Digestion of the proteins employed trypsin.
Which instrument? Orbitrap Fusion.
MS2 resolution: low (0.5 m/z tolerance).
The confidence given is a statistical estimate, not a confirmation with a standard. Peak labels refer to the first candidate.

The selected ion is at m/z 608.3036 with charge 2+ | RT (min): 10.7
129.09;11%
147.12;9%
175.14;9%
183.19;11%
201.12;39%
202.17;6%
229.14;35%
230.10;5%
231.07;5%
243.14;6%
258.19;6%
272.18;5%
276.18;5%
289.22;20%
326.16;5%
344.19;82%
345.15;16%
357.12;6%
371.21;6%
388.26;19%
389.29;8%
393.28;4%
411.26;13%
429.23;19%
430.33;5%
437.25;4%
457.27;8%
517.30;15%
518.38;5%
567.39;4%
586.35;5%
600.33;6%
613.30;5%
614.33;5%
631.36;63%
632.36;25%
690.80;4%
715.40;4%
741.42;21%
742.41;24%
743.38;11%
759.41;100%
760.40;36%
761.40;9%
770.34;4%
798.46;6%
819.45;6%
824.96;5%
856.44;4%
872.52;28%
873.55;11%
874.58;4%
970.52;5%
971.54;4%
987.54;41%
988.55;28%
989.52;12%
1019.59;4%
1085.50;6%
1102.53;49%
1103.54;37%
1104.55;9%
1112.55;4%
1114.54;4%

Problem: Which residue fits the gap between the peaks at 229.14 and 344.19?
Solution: The difference is 115.05, which corresponds to aspartate (D), residue mass 115.03.

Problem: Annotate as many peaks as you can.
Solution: 175.14 = y1+; 289.22 = y2+; 388.26 = y3+; 517.30 = y4+; 631.36 = y5+; 759.41 = y6+; 872.52 = y7+; 987.54 = y8+; 1102.53 = y9+; 229.14 = b2+; 344.19 = b3+; 457.27 = b4+; 272.18 = y2-NH3+; 613.30 = y5-H2O+; 614.33 = y5-NH3+; 741.42 = y6-H2O+; 742.41 = y6-NH3+; 970.52 = y8-NH3+; 1085.50 = y9-NH3+; 326.16 = b3-H2O+; 567.39 = b5-H2O+; 201.12 = a2+; 429.23 = a4+; 518.38 = y4+ isotope; 632.36 = y5+ isotope; 743.38 = y6-NH3+ isotope; 760.40 = y6+ isotope; 873.55 = y7+ isotope; 988.55 = y8+ isotope; 1103.54 = y9+ isotope

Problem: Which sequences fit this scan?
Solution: IDDIQNEVNR - firm

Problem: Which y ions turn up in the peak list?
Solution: y1, y2, y3, y4, y5, y6, y7, y8 and y9.